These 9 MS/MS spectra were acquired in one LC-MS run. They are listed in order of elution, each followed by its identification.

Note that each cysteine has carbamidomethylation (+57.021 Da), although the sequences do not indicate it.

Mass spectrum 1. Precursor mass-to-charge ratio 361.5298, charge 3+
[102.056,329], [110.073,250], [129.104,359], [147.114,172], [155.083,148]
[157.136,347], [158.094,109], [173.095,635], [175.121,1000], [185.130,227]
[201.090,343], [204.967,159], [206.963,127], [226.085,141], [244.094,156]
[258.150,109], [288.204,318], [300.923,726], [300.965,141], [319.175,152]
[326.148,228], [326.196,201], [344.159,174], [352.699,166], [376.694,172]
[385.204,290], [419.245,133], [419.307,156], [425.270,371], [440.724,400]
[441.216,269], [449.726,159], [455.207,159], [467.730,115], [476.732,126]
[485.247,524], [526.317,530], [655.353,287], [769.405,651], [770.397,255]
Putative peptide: IAENETHLR [high]
Chemical formula: C45H75N15O16
Precursor mass error: +14.7 ppm
Explained intensity: 69%
Bonds covered: 8 of 8
Precursor neutral mass: 1081.568 Da
Fragment ions:
  175.121 y1
  288.204 y2
  425.270 y3
  526.317 y4
  655.353 y5
  769.405 y6
  385.204 y6++
  449.726 y7++
  485.247 y8++
  185.130 b2
  158.094 y1-NH3
  319.175 y5-H2O++
  376.694 y6-NH3++
  440.724 y7-H2O++
  441.216 y7-NH3++
  476.732 y8-NH3++
  157.136 a2
  173.095 int(AE-CO)
  201.090 int(AE)
  226.085 int(EN-H2O)
  244.094 int(EN)
  102.056 immonium E
  110.073 immonium H

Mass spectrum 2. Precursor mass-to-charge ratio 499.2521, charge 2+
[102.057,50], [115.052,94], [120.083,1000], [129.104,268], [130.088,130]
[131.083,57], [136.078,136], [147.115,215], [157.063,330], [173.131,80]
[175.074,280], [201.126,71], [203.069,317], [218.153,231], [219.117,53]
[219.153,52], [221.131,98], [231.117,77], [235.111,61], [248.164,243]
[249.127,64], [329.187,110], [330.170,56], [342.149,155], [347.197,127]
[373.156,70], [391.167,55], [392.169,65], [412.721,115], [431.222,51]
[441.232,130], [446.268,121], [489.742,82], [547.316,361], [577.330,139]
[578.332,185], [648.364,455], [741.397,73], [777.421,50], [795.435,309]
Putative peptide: SDFTTVEAK [high]
Chemical formula: C43H68N10O17
Precursor mass error: +13.3 ppm
Explained intensity: 67%
Bonds covered: 7 of 8
Precursor neutral mass: 996.490 Da
Fragment ions:
  147.115 y1
  218.153 y2
  347.197 y3
  446.268 y4
  547.316 y5
  648.364 y6
  795.435 y7
  203.069 b2
  129.104 y1-H2O
  130.088 y1-NH3
  201.126 y2-NH3
  329.187 y3-H2O
  330.170 y3-NH3
  777.421 y7-H2O
  175.074 a2
  221.131 int(FT-CO)
  231.117 int(FT-H2O)
  249.127 int(FT)
  431.222 int(TTVE)
  102.057 immonium E
  120.083 immonium F

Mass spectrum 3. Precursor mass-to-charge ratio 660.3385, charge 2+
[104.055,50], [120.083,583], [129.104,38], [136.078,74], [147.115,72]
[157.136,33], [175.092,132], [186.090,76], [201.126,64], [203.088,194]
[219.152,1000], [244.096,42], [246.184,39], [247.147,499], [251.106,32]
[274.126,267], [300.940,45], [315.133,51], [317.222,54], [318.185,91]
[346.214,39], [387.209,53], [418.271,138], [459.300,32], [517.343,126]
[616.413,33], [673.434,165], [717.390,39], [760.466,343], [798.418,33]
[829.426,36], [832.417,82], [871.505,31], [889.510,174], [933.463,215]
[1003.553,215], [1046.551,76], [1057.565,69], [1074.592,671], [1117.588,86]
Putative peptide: MAALTDEELQAK [high]
Chemical formula: C55H94N14O21S
Precursor mass error: +14.1 ppm
Explained intensity: 24%
Bonds covered: 8 of 11
Precursor neutral mass: 1318.662 Da
Fragment ions:
  147.115 y1
  346.214 y3
  459.300 y4
  717.390 y6
  832.417 y7
  933.463 y8
  1046.551 y9
  1117.588 y10
  203.088 b2
  274.126 b3
  387.209 b4
  129.104 y1-H2O
  201.126 y2-NH3
  175.092 a2
  104.055 immonium M
Likely co-fragmented peptide: FVANESGVVTAVK/2 at m/z 660.87, with y2 246.184, b2 247.147, y3 317.222, b3 318.185, y4 418.271, y5 517.343, y6 616.413, y7 673.434, y8 760.466, y9 889.510, y10 1003.553, y11 1074.592

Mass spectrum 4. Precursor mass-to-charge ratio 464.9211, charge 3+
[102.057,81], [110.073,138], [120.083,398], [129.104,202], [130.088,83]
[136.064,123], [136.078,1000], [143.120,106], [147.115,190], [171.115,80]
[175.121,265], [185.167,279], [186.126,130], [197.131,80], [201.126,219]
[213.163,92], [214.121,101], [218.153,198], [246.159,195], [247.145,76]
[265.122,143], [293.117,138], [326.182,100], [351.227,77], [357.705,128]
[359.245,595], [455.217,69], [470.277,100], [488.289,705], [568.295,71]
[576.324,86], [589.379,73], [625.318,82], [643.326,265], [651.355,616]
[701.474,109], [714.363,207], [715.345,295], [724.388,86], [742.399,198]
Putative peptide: FTHSLGVYEIAR [high]
Chemical formula: C64H97N17O18
Precursor mass error: +15.6 ppm
Explained intensity: 68%
Bonds covered: 6 of 11
Precursor neutral mass: 1391.741 Da
Fragment ions:
  175.121 y1
  246.159 y2
  359.245 y3
  488.289 y4
  651.355 y5
  326.182 y5++
  643.326 b6
  742.399 b7
  470.277 y4-H2O
  568.295 b5-H2O
  625.318 b6-H2O
  724.388 b7-H2O
  143.120 int(LG-CO)
  171.115 int(LG)
  201.126 int(SL)
  265.122 int(YE-CO)
  293.117 int(YE)
  102.057 immonium E
  110.073 immonium H
  120.083 immonium F
  136.078 immonium Y

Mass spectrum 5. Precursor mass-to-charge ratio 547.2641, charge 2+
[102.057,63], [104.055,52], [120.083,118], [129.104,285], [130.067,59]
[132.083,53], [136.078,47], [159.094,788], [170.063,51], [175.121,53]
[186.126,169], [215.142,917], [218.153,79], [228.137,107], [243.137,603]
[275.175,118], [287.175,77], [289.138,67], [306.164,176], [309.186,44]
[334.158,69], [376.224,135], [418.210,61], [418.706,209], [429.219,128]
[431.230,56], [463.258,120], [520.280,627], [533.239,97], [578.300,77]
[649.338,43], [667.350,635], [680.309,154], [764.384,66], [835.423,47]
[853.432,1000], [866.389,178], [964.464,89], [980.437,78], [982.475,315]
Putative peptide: INWFDQDR [high]
Chemical formula: C49H68N14O15
Precursor mass error: +13.5 ppm
Explained intensity: 20%
Bonds covered: 6 of 7
Precursor neutral mass: 1092.514 Da
Fragment ions:
  175.121 y1
  418.210 y3
  533.239 y4
  680.309 y5
  866.389 y6
  980.437 y7
  228.137 b2
  120.083 immonium F
  159.094 immonium W

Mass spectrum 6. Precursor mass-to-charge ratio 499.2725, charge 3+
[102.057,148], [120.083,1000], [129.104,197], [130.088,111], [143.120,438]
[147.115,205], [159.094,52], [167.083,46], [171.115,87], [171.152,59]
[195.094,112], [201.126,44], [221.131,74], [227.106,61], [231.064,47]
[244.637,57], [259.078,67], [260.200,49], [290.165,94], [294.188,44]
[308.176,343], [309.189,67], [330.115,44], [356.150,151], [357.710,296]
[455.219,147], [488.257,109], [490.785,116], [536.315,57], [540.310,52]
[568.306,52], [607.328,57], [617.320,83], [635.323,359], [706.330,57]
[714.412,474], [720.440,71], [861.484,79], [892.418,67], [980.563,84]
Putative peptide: HGIPTEFPEEVLK [fairly high]
Chemical formula: C69H106N16O21
Precursor mass error: +15.9 ppm
Explained intensity: 77%
Bonds covered: 5 of 12
Precursor neutral mass: 1494.796 Da
Fragment ions:
  147.115 y1
  260.200 y2
  714.412 y6
  357.710 y6++
  861.484 y7
  308.176 b3
  635.323 b6
  129.104 y1-H2O
  130.088 y1-NH3
  290.165 b3-H2O
  244.637 b5-H2O++
  607.328 a6
  143.120 int(GI-CO)
  171.115 int(GI)
  227.106 int(PE)
  356.150 int(PEE)
  455.219 int(PEEV)
  568.306 int(PEEVL)
  102.057 immonium E
  120.083 immonium F

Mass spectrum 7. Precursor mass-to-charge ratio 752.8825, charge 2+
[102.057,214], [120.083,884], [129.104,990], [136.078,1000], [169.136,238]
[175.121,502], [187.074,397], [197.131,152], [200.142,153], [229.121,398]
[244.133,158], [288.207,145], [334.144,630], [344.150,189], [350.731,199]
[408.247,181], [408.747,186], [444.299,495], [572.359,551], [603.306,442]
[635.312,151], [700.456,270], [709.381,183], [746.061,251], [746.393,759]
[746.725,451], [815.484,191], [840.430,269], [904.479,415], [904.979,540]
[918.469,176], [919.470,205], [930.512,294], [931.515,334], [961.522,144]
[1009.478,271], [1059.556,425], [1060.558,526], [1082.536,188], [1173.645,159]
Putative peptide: LDAPVADM[Oxidation]TEWIK [fairly high]
Chemical formula: C67H105N15O22S
Precursor mass error: +15.0 ppm
Explained intensity: 9%
Bonds covered: 3 of 12
Precursor neutral mass: 1503.750 Da
Fragment ions:
  1009.478 y8
  603.306 y10++
  229.121 b2
  102.057 immonium E

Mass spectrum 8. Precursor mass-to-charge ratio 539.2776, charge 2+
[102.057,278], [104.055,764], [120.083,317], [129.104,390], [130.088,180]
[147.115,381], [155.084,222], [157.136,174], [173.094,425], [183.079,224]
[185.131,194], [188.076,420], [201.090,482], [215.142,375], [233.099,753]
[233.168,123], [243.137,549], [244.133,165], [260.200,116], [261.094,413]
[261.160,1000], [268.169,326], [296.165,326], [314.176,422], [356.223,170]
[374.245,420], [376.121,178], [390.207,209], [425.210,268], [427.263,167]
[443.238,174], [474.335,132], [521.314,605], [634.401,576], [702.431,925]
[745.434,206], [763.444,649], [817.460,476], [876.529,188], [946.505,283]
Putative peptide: MEDPMTLIK [high]
Chemical formula: C46H80N10O15S2
Precursor mass error: +14.9 ppm
Explained intensity: 37%
Bonds covered: 6 of 8
Precursor neutral mass: 1076.541 Da
Fragment ions:
  147.115 y1
  260.200 y2
  474.335 y4
  702.431 y6
  817.460 y7
  946.505 y8
  261.094 b2
  376.121 b3
  129.104 y1-H2O
  130.088 y1-NH3
  233.099 a2
  443.238 int(PMTL)
  102.057 immonium E
  104.055 immonium M
Likely co-fragmented peptide: EAIELFINK/2 at m/z 538.81, with b2 201.090, y2 261.160, b3 314.176, y3 374.245, y4 521.314, y5 634.401, y6 763.444, y7 876.529

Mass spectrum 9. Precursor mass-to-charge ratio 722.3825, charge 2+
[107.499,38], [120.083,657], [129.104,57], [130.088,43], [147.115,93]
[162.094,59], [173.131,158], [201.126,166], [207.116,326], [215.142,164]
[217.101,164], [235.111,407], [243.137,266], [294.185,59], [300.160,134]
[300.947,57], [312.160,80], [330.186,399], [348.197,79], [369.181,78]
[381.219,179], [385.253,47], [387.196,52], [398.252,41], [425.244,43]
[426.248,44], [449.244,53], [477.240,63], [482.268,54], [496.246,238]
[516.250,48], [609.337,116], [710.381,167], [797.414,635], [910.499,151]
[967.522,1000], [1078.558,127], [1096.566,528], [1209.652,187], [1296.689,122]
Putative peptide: FSLEGLSTIDSFK [high]
Chemical formula: C66H102N14O22
Precursor mass error: +14.6 ppm
Explained intensity: 92%
Bonds covered: 12 of 12
Precursor neutral mass: 1442.750 Da
Fragment ions:
  147.115 y1
  294.185 y2
  381.219 y3
  496.246 y4
  609.337 y5
  710.381 y6
  797.414 y7
  910.499 y8
  967.522 y9
  1096.566 y10
  1209.652 y11
  1296.689 y12
  235.111 b2
  348.197 b3
  477.240 b4
  129.104 y1-H2O
  130.088 y1-NH3
  1078.558 y10-H2O
  217.101 b2-H2O
  330.186 b3-H2O
  516.250 b5-H2O
  207.116 a2
  449.244 a4
  173.131 int(SL-CO)
  201.126 int(SL)
  215.142 int(TI)
  243.137 int(LE)
  300.160 int(LEG)
  120.083 immonium F

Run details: Sample details: material: bacterial cells; medium: meat simulation medium; time: exponential growth phase. Proteins were digested with trypsin. Peptides were fragmented with HCD and the spectra were recorded on Q Exactive HF-X.